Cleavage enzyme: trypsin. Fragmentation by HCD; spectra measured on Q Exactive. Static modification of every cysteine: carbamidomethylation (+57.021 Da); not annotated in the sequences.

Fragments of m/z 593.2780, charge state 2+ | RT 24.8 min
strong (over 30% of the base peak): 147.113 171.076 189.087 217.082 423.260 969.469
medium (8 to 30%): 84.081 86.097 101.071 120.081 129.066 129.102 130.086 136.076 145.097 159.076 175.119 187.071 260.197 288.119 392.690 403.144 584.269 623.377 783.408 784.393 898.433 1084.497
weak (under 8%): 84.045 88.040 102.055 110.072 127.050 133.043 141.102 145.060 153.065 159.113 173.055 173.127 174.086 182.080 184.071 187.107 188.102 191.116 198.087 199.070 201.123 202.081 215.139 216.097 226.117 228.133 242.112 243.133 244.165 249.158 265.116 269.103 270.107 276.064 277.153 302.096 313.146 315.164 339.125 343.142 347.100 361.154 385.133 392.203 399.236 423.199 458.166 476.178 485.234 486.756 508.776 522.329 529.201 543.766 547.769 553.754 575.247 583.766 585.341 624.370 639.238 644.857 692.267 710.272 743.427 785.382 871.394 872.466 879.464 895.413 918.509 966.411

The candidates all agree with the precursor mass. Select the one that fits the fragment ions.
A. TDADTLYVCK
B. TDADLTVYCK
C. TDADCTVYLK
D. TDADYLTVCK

Result: C, TDADCTVYLK. Series b and y, matched ions: 10 for A, 10 for B, 14 for C and 10 for D.

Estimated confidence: 0.99
Peak assignments: 147.113 y1+; 260.197 y2+; 423.260 y3+; 522.329 y4+; 623.377 y5+; 783.408 y6+; 392.203 y6++; 898.433 y7+; 969.469 y8+; 485.234 y8++; 1084.497 y9+; 217.082 b2+; 288.119 b3+; 403.144 b4+; 129.102 y1-H2O+; 130.086 y1-NH3+; 199.070 b2-H2O+; 270.107 b3-H2O+; 385.133 b4-H2O+; 189.087 a2+; 584.269 parent-H2O++; 159.076 internal DA-CO; 173.127 internal TV-CO; 187.071 internal DA; 201.123 internal TV; 249.158 internal YL-CO; 276.064 internal DC; 277.153 internal YL; 302.096 internal DAD; 343.142 internal CTV-H2O; 347.100 internal ADC; 361.154 internal CTV; 476.178 internal DCTV; 84.081 imm. K-NH3; 86.097 imm. L/I; 88.040 imm. D; 133.043 imm. C(cam); 136.076 imm. Y